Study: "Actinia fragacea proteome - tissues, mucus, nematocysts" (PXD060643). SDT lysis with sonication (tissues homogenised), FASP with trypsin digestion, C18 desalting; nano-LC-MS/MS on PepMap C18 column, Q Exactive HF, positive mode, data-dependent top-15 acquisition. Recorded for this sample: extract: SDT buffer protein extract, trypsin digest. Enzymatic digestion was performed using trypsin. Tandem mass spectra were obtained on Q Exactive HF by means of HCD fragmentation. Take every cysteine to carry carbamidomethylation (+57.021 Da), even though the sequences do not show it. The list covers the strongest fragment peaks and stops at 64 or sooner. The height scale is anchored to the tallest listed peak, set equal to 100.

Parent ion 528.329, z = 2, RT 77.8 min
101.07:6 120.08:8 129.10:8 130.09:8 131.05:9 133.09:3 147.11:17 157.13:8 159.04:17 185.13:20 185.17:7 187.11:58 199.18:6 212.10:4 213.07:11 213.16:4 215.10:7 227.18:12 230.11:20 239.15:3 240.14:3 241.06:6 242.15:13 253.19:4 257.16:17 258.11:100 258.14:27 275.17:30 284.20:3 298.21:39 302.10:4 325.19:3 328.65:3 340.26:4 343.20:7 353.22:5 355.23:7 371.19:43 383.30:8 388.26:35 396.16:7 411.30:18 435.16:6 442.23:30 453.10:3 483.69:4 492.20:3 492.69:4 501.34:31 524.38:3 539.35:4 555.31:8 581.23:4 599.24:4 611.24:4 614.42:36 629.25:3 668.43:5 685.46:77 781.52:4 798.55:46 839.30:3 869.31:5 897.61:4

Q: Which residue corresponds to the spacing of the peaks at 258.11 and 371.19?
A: The residue mass of leucine or isoleucine (L/I) is 113.08, which matches the gap of 113.08.

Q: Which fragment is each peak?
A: y1 at 147.11 | y2 at 275.17 | y3 at 388.26 | y4 at 501.34 | y5 at 614.42 | y6 at 685.46 | y7 at 798.55 | y8 at 897.61 | b1 at 159.04 | b2 at 258.11 | b3 at 371.19 | b4 at 442.23 | b5 at 555.31 | y1-18 at 129.10 | y1-17 at 130.09 | y2-18 at 257.16 | y2-17 at 258.14 | y6-17 at 668.43 | y7-17 at 781.52 | a1 at 131.05 | a2 at 230.11 | a3 at 343.20 | LA-28 internal at 157.13 | LA internal at 185.13 | VL-28 internal at 185.17 | LL-28 internal at 199.18 | VL internal at 213.16 | LL internal at 227.18 | LQ internal at 242.15 | VLA internal at 284.20 | LAL internal at 298.21 | LLL internal at 340.26 | LLQ internal at 355.23 | LALL internal at 411.30 | imm. Q at 101.07

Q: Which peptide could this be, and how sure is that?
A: (carb)-DVLALLLQK (confidence 90%)

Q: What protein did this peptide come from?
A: Myotrophin-like (LOC116286781, A0A6P8GY91, Actinia tenebrosa), residues 49 to 57.

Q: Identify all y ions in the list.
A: y1, y2, y3, y4, y5, y6, y7 and y8.

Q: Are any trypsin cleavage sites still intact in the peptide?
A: It has none.

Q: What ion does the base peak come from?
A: You are looking at b2 at m/z 258.11, which corresponds to the first 2 residues (DV), charge 1+.